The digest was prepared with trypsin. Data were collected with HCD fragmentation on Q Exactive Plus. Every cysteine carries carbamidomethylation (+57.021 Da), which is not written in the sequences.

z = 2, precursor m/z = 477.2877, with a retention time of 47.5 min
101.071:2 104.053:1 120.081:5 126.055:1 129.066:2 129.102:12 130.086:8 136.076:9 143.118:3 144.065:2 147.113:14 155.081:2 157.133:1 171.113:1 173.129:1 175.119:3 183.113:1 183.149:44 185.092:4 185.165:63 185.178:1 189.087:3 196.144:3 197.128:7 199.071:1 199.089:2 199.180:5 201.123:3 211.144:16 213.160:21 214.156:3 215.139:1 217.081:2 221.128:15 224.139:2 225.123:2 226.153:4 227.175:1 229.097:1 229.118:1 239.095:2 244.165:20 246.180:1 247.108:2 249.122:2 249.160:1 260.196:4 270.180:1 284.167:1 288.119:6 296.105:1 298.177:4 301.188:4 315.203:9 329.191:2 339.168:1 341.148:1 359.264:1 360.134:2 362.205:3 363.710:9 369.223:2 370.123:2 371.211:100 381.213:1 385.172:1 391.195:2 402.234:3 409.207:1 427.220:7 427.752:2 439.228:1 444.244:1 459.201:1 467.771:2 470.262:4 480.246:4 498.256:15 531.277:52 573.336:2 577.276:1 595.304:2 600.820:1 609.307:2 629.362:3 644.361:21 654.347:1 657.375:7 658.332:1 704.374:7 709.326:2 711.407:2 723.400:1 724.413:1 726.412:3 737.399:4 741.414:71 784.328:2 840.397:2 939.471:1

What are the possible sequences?
  VLPISEAPK 0.99

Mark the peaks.
y1-H2O: 129.102
y1-NH3: 130.086
y1: 147.113
IS-CO internal: 173.129
IS-H2O internal: 183.113
LP-CO internal: 183.149
a2: 185.165
SE-CO internal: 189.087
SE-H2O internal: 199.071
IS internal: 201.123
LP internal: 211.144
b2: 213.160
SE internal: 217.081
y2-H2O: 226.153
y2: 244.165
SEA internal: 288.119
y3-NH3: 298.177
y3: 315.203
y7-H2O 2+: 362.205
y7 2+: 371.211
SEAP internal: 385.172
y4-NH3: 427.220
y8 2+: 427.752
y4: 444.244
PISEA internal: 498.256
y5: 531.277
PISEAP internal: 595.304
y6: 644.361
y7-H2O: 723.400
y7: 741.414

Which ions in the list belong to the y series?
y1, y2, y3, y4, y5, y6, y7 and y8.

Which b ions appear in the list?
b2.